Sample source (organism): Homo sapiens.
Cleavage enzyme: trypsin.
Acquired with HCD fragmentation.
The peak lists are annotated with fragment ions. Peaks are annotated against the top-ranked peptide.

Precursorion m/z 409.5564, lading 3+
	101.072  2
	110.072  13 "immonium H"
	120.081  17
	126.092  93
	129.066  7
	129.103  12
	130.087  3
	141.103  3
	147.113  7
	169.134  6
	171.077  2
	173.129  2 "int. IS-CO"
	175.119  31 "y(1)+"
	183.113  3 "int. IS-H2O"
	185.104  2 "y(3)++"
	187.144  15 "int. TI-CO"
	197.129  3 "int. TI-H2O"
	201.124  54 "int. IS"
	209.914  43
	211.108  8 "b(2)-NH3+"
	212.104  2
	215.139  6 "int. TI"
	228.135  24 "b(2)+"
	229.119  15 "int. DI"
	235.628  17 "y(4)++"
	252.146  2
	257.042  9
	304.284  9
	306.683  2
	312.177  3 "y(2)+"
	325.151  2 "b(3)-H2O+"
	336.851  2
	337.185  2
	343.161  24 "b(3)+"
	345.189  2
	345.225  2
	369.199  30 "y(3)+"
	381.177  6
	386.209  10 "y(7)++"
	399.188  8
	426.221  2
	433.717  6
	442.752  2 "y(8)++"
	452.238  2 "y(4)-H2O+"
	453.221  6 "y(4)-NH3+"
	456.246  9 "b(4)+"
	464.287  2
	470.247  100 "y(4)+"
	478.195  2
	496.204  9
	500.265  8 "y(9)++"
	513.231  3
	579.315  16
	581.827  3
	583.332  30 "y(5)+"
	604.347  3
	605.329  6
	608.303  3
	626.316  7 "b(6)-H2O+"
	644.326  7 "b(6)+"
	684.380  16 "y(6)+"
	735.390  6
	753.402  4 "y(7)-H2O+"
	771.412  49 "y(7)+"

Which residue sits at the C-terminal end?
Arginine (R)

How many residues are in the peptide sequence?
11 residues long.

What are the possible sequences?
(ac)-GKDISTITGHR
Chance of being right: 99%

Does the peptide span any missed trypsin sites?
1, after K2.